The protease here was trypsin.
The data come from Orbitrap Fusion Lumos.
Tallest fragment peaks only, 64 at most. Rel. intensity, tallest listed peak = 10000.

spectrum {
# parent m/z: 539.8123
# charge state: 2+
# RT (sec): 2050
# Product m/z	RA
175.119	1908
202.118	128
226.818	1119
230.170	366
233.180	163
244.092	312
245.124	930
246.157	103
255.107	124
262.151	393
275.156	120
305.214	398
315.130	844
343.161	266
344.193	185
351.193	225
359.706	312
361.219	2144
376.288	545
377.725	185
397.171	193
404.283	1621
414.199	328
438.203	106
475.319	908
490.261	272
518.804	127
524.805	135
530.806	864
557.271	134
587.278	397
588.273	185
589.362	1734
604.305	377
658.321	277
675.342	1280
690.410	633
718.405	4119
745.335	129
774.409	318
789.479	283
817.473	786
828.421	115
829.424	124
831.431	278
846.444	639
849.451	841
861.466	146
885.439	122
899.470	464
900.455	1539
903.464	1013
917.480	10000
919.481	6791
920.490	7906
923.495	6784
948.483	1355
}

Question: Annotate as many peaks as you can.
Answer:
175.119 y1
262.151 y2
361.219 y3
490.261 y4
604.305 y5
675.342 y6
404.283 b1
475.319 b2
589.362 b3
718.405 b4
817.473 b5
245.124 y2-NH3
344.193 y3-NH3
587.278 y5-NH3
658.321 y6-NH3
376.288 a1
690.410 a4
789.479 a5
530.806 prec-H2O++
315.130 internal ANE
343.161 internal NEV
414.199 internal ANEV
305.214 whole tag

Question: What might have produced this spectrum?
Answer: {"[+304.2071]-VANEVSR": 0.99}

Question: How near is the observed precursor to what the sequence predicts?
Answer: Calculation gives m/z 539.8124, hence an error of -0.2 ppm.